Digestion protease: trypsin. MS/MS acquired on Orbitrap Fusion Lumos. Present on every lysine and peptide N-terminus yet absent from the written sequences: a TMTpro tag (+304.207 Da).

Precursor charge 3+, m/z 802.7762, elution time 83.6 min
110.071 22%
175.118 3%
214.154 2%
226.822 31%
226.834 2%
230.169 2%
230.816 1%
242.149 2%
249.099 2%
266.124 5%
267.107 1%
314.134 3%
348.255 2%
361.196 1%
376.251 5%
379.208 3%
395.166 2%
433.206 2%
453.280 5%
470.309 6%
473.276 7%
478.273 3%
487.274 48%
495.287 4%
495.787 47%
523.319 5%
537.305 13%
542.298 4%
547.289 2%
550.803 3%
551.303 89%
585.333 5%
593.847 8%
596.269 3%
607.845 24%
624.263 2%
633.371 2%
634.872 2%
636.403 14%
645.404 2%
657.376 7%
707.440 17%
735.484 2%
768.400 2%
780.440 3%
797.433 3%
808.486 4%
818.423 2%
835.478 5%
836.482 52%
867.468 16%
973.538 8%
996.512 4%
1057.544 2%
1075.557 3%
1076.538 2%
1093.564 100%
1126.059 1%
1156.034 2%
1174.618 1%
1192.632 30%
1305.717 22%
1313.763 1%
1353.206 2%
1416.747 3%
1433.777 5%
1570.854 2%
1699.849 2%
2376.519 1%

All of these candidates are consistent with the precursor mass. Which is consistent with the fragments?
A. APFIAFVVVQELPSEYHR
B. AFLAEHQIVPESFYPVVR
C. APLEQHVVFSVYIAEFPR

Final answer: B, AFLAEHQIVPESFYPVVR. Counting the matched b and y ions gives 2 for A, 22 for B and 2 for C.

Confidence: almost certain
Ion assignments: 110.071 -> immonium H; 175.118 -> y1; 214.154 -> internal QI-CO; 242.149 -> internal QI; 249.099 -> internal EH-H2O; 266.124 -> internal HQ; 267.107 -> internal EH; 314.134 -> internal PES; 348.255 -> a1; 376.251 -> b1; 379.208 -> internal HQI; 395.166 -> internal EHQ; 453.280 -> y4-NH3; 470.309 -> y4; 478.273 -> b6-H2O 2+; 487.274 -> b6 2+; 523.319 -> b2; 542.298 -> b7-H2O 2+; 547.289 -> y9 2+; 551.303 -> b7 2+; 607.845 -> b8 2+; 624.263 -> internal PESFY; 633.371 -> y5; 636.403 -> b3; 657.376 -> b9 2+; 707.440 -> b4; 780.440 -> y6; 808.486 -> a5; 836.482 -> b5; 867.468 -> y7; 973.538 -> b6; 996.512 -> y8; 1075.557 -> y9-H2O; 1076.538 -> y9-NH3; 1093.564 -> y9; 1174.618 -> y10-H2O; 1192.632 -> y10; 1305.717 -> y11; 1313.763 -> b9; 1416.747 -> y12-NH3; 1433.777 -> y12